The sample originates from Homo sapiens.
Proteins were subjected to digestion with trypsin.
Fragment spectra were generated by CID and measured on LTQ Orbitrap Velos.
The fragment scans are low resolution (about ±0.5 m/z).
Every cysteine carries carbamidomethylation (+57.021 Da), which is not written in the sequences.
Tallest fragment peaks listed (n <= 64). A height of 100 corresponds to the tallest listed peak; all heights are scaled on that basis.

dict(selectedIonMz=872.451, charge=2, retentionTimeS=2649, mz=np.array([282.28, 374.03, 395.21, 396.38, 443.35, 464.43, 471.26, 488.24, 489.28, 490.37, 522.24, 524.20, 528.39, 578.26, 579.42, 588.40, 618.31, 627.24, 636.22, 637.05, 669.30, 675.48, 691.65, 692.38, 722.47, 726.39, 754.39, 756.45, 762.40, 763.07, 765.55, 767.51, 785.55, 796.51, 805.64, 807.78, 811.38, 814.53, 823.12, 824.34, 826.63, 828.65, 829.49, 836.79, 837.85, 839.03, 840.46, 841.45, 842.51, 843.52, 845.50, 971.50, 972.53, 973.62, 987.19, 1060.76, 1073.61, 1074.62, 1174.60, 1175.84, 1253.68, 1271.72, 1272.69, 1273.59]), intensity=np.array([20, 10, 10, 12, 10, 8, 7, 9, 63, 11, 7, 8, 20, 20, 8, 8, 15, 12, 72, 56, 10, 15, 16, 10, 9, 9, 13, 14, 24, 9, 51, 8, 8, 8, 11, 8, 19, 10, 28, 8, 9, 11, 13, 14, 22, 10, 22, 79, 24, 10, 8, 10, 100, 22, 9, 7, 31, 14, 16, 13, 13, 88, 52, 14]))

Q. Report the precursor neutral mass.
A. Take the m/z, subtract 1.00728, multiply what remains by 2, and you get 1742.887 Da.

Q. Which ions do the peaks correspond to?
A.
m/z 282.28: y2 +PR[Label:13C(6)15N(4)]
m/z 489.28: y4 +AK[Label:13C(6)15N(2)]
m/z 618.31: y5 +E
m/z 675.48: y6 +G
m/z 762.40: y7 +S
m/z 972.53: y9 +LP
m/z 1073.61: y10 +T
m/z 1174.60: y11 +T
m/z 1271.72: y12 +P
m/z 636.22: y12^2
m/z 765.55: y14^2 +EE
m/z 823.12: y15^2 +D
m/z 471.26: y4-H2O
m/z 1253.68: y12-H2O
m/z 754.39: b7-H2O
m/z 490.37: y4+i
m/z 973.62: y9+i
m/z 1074.62: y10+i
m/z 1272.69: y12+i

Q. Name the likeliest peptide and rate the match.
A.
  VDEEPTTLPSGEAK[Label:13C(6)15N(2)]PR[Label:13C(6)15N(4)] (99%)

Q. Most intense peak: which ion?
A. m/z 972.53 is due to y9, that is, the last 9 residues (LPSGEAKPR), charge 1+.

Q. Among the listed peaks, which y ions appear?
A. y2, y4, y5, y6, y7, y9, y10, y11, y12, y14 and y15.

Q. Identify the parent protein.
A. WASH complex subunit 2A (WASHC2A, Q641Q2), residues 305 to 320 (shared; other genes: 1).